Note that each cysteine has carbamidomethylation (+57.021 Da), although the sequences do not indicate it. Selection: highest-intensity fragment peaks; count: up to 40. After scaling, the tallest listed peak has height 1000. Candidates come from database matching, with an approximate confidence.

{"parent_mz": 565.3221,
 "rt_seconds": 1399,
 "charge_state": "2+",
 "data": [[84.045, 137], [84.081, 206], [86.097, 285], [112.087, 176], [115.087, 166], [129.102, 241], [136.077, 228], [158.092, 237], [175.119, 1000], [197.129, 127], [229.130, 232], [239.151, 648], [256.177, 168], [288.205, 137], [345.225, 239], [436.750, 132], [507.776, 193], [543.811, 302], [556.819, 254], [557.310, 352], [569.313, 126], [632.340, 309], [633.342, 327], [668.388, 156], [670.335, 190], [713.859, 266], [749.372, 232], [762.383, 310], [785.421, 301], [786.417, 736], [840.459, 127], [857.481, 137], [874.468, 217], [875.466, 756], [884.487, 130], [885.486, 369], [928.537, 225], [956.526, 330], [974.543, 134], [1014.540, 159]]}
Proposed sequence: VRLETGEVAR
Chance of being right: 99%
Runners-up: nothing close
Formula: C47H84N16O16; Mass error: +4.0 ppm; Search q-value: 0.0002; Source protein: Polyribonucleotide nucleotidyltransferase (pnp, A0A103Z2Z1); Location: 18-27; Measured neutral mass: 1128.630 Da; Order not shown by the fragments: V1-R2, L3-E4, T5-E7
Peak annotations:
mz,ion
84.045,imm E-H2O
86.097,imm L/I
112.087,imm R-NH3
158.092,y1-NH3
175.119,y1
229.130,y2-NH3
239.151,b2-NH3
256.177,b2
345.225,y3
632.340,y6
785.421,b7
874.468,y8
884.487,b8

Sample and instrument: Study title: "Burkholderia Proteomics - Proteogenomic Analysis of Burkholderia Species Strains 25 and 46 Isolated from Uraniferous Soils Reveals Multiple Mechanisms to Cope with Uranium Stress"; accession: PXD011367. Sample from Burkholderia sp. H5.7(2011). Sample details: strain: SRS-46; genome: SAMN08567954; material: cells; treatment: untreated (no uranium); dose: 0 µM uranium; time: 1 day; medium: 4 M medium with 0.04% yeast extract. Proteins were proteolysed with trypsin. Instrument = Q Exactive.